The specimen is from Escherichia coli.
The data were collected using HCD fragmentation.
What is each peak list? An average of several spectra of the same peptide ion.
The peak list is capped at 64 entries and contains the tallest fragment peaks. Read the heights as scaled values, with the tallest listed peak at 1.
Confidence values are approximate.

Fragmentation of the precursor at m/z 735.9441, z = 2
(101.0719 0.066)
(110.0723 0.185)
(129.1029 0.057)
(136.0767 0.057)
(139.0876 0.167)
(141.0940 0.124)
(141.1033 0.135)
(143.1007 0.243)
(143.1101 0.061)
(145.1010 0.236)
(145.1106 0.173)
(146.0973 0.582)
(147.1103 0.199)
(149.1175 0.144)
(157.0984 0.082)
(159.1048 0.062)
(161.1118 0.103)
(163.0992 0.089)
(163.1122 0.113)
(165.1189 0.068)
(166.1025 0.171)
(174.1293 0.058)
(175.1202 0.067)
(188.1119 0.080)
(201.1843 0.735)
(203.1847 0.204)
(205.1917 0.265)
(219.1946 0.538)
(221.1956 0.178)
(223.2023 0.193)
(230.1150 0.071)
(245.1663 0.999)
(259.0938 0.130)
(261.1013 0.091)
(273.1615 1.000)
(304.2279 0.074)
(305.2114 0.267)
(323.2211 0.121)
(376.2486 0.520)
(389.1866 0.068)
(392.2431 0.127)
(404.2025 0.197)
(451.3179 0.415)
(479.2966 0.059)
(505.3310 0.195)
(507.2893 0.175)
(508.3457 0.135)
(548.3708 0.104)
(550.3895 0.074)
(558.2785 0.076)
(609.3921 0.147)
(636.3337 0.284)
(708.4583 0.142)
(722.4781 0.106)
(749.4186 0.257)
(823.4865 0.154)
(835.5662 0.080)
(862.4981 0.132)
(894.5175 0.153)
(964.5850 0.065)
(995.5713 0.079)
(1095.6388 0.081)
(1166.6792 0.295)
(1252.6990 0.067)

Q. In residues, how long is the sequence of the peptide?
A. 8 residues long.

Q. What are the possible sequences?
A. (+304.21)-AMELLTGK(+304.21) (confidence 0.99)

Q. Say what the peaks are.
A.
- whole tag, 305.21
- b1+, 376.25
- y1+, 451.32
- a2+, 479.30
- b2+, 507.29
- y2+, 508.35
- y3+, 609.39
- b3+, 636.33
- y4+, 722.48
- b4+, 749.42
- y5+, 835.57
- b5+, 862.50
- y6+, 964.59
- y7+, 1095.64

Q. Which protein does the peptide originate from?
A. Aerobic respiration control sensor protein ArcB (arcB, P0AEC3), residues 183 to 190.